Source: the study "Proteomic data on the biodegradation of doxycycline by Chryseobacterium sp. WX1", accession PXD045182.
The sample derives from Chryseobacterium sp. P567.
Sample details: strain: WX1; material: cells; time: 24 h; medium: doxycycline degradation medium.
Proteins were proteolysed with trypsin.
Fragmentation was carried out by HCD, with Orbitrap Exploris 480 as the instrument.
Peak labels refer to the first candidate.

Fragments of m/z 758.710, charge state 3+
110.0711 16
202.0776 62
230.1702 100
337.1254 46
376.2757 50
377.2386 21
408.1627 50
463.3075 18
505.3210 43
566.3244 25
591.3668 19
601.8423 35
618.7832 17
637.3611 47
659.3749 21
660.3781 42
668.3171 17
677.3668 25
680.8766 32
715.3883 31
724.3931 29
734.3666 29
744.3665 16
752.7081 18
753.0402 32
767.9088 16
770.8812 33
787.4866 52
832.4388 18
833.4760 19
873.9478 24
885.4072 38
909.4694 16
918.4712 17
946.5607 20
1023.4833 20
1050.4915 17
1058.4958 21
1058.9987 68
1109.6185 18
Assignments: no assignments
Candidate: no peptide assigned
Precursor neutral mass: 2273.108 Da